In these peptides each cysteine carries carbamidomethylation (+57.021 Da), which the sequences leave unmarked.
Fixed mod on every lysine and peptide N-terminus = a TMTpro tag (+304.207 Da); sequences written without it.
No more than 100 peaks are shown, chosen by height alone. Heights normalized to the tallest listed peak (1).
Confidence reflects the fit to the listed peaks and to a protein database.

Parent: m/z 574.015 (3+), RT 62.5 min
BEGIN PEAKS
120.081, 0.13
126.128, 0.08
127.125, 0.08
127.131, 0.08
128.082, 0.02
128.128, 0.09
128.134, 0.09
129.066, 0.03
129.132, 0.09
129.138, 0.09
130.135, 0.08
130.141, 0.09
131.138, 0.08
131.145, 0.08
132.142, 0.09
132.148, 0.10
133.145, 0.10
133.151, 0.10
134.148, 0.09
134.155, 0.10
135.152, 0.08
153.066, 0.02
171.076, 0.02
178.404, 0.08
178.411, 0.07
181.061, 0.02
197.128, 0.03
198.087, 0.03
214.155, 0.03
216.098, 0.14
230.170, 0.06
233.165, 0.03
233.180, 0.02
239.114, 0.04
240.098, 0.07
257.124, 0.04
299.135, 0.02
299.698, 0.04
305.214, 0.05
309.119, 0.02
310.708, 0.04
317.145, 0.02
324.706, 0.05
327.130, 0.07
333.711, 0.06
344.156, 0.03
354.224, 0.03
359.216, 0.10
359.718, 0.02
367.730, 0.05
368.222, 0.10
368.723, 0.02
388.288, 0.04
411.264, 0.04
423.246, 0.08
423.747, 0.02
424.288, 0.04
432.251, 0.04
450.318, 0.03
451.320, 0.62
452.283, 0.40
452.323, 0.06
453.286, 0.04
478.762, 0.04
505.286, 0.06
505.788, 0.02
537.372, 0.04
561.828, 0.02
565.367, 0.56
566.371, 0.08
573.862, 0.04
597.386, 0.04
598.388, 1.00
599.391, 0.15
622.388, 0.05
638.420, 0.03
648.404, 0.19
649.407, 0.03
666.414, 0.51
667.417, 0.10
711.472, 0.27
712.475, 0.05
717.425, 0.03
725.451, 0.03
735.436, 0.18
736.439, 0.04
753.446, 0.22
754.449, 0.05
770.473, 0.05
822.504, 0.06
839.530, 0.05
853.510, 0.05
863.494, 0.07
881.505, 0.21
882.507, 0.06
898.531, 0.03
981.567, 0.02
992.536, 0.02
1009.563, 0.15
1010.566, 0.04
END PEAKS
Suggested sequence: FLTSQQLFK, probability 99%
Modifications: only the fixed ones
Elemental formula: C69[13C]14H132N14[15N]4O20
Calculated monoisotopic mass: 1719.0216 Da
Matched intensity: 81%
Backbone bonds with an ion: 8 of 8
Source protein: Brefeldin A-inhibited guanine nucleotide-exchange protein 1 (ARFGEF1, Q9Y6D6)
Location: 1673-1681
Taxon: Homo sapiens
Measured neutral mass: 1719.023 Da
Residues the ladder does not order: none
Ion assignments:
y1: 451.320
y2: 598.388
y2 2+: 299.698
y3: 711.472
y4: 839.530
b1: 452.283
b2: 565.367
b3: 666.414
b4: 753.446
b5: 881.505
b6: 1009.563
y4-NH3: 822.504
b3-H2O: 648.404
b4-H2O: 735.436
b5-H2O: 863.494
b6-NH3: 992.536
a1: 424.288
a2: 537.372
a3: 638.420
a4: 725.451
a5: 853.510
a6: 981.567
internal SQ-H2O: 198.087
internal SQ: 216.098
internal QQ: 257.124
internal TSQ-H2O: 299.135
internal TSQ: 317.145
internal SQQ: 344.156
Imm-F: 120.081
tag ion: 305.214
tag reporter: 126.128
tag reporter: 127.125
tag reporter: 127.131
tag reporter: 128.128
tag reporter: 128.134
tag reporter: 129.132
tag reporter: 129.138
tag reporter: 130.135
tag reporter: 130.141
tag reporter: 131.138
tag reporter: 131.145
tag reporter: 132.142
tag reporter: 132.148
tag reporter: 133.145
tag reporter: 133.151
tag reporter: 134.148
tag reporter: 134.155
tag reporter: 135.152
y1 isotope: 452.323
b1 isotope: 453.286
b2 isotope: 566.371
y2 isotope: 599.391
b3-H2O isotope: 649.407
b3 isotope: 667.417
y3 isotope: 712.475
b4-H2O isotope: 736.439
b4 isotope: 754.449
b5 isotope: 882.507
b6 isotope: 1010.566

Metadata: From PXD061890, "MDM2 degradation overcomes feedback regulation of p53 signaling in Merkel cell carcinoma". The sample analysed here came from Homo sapiens. The digesting enzyme was trypsin. The instrument was Orbitrap Fusion Lumos, and the fragmentation method was HCD.